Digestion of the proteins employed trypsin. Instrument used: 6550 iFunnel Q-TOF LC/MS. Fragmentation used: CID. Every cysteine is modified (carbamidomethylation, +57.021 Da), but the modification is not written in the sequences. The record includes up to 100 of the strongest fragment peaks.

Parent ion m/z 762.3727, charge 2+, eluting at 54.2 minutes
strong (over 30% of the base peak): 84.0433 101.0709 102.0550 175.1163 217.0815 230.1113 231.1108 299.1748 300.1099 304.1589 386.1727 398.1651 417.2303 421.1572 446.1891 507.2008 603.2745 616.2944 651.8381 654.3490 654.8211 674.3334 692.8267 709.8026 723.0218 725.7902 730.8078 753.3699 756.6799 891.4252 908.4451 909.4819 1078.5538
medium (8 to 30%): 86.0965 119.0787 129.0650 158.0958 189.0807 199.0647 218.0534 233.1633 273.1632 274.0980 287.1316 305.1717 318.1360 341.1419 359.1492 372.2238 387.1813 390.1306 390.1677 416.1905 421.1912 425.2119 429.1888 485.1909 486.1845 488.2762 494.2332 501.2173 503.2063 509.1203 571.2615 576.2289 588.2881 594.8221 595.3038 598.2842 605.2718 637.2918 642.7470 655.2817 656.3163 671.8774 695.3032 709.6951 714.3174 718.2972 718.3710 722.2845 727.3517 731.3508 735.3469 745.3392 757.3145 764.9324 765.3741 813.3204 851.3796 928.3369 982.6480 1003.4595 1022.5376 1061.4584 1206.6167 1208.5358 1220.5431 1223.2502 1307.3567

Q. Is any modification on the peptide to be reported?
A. The answer is no.

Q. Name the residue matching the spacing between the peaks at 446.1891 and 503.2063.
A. Taking the difference yields 57.0172, in agreement with glycine (G), residue mass 57.0215.

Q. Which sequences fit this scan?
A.
1. SETQGLFSADAIER (almost certain, 99%)

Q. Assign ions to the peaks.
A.
  84.0433 immonium E-H2O
  86.0965 immonium L/I
  101.0709 immonium Q
  102.0550 immonium E
  175.1163 y1+
  217.0815 b2+
  287.1316 y2-NH3+
  304.1589 y2+
  446.1891 b4+
  485.1909 b5-H2O+
  486.1845 b5-NH3+
  488.2762 y4+
  503.2063 b5+
  595.3038 y11-NH3++
  598.2842 b6-H2O+
  616.2944 b6+
  674.3334 y6+
  745.3392 b7-H2O+
  753.3699 precursor-H2O++
  891.4252 y8-NH3+
  908.4451 y8+
  1078.5538 y10+
  1206.6167 y11+

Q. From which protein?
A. alanine transaminase (L484_017993, W9RA79, Morus notabilis), residues 138 to 151.

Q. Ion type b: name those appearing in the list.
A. b2, b4, b5 and b6.

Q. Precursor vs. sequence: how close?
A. The theoretical m/z is 762.3705, which gives an error of +2.9 ppm.